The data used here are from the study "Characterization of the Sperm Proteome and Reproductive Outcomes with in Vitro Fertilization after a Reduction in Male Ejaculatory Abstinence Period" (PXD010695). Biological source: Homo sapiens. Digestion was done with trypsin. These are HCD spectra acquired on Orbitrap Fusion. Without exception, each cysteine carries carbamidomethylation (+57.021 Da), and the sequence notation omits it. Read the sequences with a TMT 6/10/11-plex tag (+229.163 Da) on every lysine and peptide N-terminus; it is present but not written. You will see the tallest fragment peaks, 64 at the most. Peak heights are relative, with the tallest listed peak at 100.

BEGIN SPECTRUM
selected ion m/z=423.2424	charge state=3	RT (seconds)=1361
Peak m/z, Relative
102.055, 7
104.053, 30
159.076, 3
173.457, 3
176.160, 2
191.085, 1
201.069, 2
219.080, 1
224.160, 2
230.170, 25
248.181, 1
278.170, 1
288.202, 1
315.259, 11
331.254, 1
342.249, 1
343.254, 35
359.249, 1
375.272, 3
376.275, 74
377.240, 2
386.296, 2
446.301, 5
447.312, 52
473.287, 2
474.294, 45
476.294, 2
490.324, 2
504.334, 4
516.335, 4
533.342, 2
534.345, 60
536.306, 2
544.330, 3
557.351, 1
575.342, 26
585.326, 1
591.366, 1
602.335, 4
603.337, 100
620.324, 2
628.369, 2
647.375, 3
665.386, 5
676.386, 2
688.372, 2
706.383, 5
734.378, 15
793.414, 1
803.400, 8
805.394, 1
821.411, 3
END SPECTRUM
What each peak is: 376.275 -> y(1) +K; 447.312 -> y(2) +A; 224.160 -> y(2)++; 534.345 -> y(3) +S; 665.386 -> y(4) +M; 343.254 -> b(1) +I; 474.294 -> b(2) +M; 603.337 -> b(3) +E; 734.378 -> b(4) +M; 821.411 -> b(5) +S; 359.249 -> y(1)-NH3; 516.335 -> y(3)-H2O; 647.375 -> y(4)-H2O; 585.326 -> b(3)-H2O; 803.400 -> b(5)-H2O; 315.259 -> a(1); 446.301 -> a(2); 575.342 -> a(3); 706.383 -> a(4); 793.414 -> a(5); 159.076 -> internal-SA; 191.085 -> internal-MS-CO; 201.069 -> internal-MS-H2O; 219.080 -> internal-MS; 102.055 -> immonium E; 104.053 -> immonium M; 230.170 -> intact tag
First choice: IMEMSAK
How sure: 99%
Formula: C49[13C]8H100N10[15N]2O15S2; Monoisotopic mass: 1266.7082 Da; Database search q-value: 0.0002; Source protein: 4-trimethylaminobutyraldehyde dehydrogenase (ALDH9A1, P49189); Protein positions: 240-246; Measured neutral mass: 1266.705 Da